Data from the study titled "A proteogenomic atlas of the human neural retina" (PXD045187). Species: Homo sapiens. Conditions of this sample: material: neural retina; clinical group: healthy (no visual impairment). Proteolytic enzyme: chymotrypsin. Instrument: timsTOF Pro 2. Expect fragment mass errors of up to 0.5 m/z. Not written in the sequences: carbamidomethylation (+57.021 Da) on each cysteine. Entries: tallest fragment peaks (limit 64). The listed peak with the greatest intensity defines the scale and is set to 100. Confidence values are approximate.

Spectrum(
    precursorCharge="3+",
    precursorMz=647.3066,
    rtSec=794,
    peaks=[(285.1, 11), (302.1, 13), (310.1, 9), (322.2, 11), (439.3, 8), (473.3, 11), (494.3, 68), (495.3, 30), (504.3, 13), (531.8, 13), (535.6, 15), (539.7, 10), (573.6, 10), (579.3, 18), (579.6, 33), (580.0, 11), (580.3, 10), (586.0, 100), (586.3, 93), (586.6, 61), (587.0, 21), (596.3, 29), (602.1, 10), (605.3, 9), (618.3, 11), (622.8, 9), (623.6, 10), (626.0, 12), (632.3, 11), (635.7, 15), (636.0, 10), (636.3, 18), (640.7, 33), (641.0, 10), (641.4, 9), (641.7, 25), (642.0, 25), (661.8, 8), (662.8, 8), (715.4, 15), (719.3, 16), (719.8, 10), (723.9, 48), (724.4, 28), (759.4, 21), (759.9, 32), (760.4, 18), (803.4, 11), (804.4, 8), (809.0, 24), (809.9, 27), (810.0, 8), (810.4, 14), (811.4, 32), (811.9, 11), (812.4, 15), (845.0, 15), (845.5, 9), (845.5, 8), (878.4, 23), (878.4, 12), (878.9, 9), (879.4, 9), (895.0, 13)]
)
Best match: AIHGDPKASGQEMNGKNW 99%
Chemical formula: C82H126N26O27S; Calculated monoisotopic mass: 1938.9006 Da; Precursor error: -1.4 ppm; Explained intensity: 36%; Organism: Homo sapiens; Observed mass: 1938.898 Da
Labelled peaks: [(504.3, "y4"), (618.3, "y5"), (878.4, "y7"), (723.9, "y13²⁺"), (809.9, "y15²⁺"), (586.0, "y16³⁺"), (322.2, "b3"), (494.3, "b5"), (439.3, "b9²⁺"), (531.8, "b11²⁺"), (596.3, "b12²⁺"), (661.8, "b13²⁺"), (811.4, "b16²⁺"), (579.6, "b17³⁺"), (495.3, "b5 isotope")]